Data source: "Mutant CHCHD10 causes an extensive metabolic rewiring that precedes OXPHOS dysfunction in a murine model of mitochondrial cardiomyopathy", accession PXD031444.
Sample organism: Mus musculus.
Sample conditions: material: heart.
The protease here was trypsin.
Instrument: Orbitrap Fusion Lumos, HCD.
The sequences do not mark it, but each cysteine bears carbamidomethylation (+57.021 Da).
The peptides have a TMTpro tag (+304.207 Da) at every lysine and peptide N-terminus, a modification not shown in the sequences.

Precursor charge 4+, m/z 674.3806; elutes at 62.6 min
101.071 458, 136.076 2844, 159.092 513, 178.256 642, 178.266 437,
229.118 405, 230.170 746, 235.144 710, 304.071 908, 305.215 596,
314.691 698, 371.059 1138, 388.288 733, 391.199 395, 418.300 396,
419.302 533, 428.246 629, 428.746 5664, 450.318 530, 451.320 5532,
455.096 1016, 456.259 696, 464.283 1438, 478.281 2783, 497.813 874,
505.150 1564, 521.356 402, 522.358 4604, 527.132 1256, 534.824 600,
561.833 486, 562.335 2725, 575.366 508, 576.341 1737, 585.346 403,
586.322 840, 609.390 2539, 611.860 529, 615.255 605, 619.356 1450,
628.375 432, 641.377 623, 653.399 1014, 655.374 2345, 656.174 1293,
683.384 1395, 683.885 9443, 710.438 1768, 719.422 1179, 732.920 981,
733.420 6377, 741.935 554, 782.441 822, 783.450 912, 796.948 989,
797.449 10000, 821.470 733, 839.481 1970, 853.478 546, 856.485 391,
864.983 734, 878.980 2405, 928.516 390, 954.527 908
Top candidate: GKAEEWGVQYVETSAK - 0.99
Monoisotopic mass: 2693.4846 Da
Mass error: +3.2 ppm
Share of listed intensity explained: 57%
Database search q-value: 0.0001
From protein: Ras-related protein Ral-B (Ralb, Q9JIW9)
Protein positions: 145-160
Protein's organism: Mus musculus
Ion assignments:
101.071 458 "immonium Q", 136.076 2844 "immonium Y", 159.092 513 "immonium W", 178.256 642 "unknown", 178.266 437 "unknown",
229.118 405 "internal-VE", 230.170 746 "unknown", 235.144 710 "unknown", 304.071 908 "unknown", 305.215 596 "intact tag",
314.691 698 "unknown", 371.059 1138 "unknown", 388.288 733 "unknown", 391.199 395 "internal-VQY", 418.300 396 "unknown",
419.302 533 "unknown", 428.246 629 "unknown", 428.746 5664 "unknown", 450.318 530 "unknown", 451.320 5532 "y1",
455.096 1016 "unknown", 456.259 696 "unknown", 464.283 1438 "unknown", 478.281 2783 "unknown", 497.813 874 "b4++",
505.150 1564 "unknown", 521.356 402 "unknown", 522.358 4604 "y2", 527.132 1256 "unknown", 534.824 600 "unknown",
561.833 486 "unknown", 562.335 2725 "b5++", 575.366 508 "unknown", 576.341 1737 "unknown", 585.346 403 "unknown",
586.322 840 "unknown", 609.390 2539 "y3", 611.860 529 "unknown", 615.255 605 "unknown", 619.356 1450 "unknown",
628.375 432 "unknown", 641.377 623 "unknown", 653.399 1014 "unknown", 655.374 2345 "b6++", 656.174 1293 "unknown",
683.384 1395 "unknown", 683.885 9443 "b7++", 710.438 1768 "y4", 719.422 1179 "unknown", 732.920 981 "unknown",
733.420 6377 "b8++", 741.935 554 "unknown", 782.441 822 "unknown", 783.450 912 "unknown", 796.948 989 "unknown",
797.449 10000 "b9++", 821.470 733 "y5-H2O", 839.481 1970 "y5", 853.478 546 "unknown", 856.485 391 "unknown",
864.983 734 "unknown", 878.980 2405 "b10++", 928.516 390 "b11++", 954.527 908 "unknown"